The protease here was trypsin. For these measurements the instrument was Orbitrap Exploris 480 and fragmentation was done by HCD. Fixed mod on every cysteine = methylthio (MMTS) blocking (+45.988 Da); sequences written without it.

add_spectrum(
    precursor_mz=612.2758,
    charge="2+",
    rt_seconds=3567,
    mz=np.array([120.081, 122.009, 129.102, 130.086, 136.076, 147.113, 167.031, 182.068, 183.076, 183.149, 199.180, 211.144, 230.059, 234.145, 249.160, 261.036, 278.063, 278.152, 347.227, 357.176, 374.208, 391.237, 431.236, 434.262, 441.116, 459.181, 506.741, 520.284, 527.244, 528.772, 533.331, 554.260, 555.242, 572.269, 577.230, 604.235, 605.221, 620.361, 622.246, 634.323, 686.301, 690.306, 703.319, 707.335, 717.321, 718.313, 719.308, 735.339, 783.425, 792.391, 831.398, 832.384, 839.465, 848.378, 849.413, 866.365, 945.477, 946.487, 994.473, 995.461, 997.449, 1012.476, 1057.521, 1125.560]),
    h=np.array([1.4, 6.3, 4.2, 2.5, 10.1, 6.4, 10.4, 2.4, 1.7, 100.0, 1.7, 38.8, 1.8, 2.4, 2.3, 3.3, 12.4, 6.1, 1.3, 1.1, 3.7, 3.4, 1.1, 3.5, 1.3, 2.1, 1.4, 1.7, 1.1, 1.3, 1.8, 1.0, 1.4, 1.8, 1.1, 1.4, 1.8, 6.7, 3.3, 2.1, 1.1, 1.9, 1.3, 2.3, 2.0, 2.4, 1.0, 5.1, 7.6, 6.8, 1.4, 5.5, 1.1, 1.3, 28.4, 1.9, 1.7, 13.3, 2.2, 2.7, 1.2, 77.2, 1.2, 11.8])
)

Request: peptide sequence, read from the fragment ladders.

The neutral mass of the precursor (m/z 612.2758, 2+) is 1222.537 Da.

Start at 19.018 (water plus a proton) and follow the y series from the C-terminus:
y1 147.113: +128.095 = K
y2 234.145: +87.032 = S
y3 347.227: +113.082 = L/I
y4 434.262: +87.035 = S
y5 533.331: +99.069 = V
y6 620.361: +87.030 = S
y7 783.425: +163.064 = Y
y8 946.487: +163.062 = Y
Intact peptide (MH+) less the final y ion: 277.06 = tentatively C(+45.99) + Q, order unknown

Combined: {277.06}YYSVSLSK. These steps give only the mass of each gap. Read L as L or I.

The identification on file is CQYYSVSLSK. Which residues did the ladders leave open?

C[+45.9877]Q accounts for the 277.06 gap (calc. 277.055).
Total: 1222.536 Da calculated, 1222.537 Da from the precursor.

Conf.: 99%
Peak annotations:
a1: 122.01
y1-H2O: 129.10
y1-NH3: 130.09
Imm-Y: 136.08
y1: 147.11
y2: 234.15
b2-NH3: 261.04
b2: 278.06
y3: 347.23
y4: 434.26
y9-H2O²⁺: 528.77
y5: 533.33
y6: 620.36
y7: 783.43
y8: 946.49
y9-NH3: 1057.52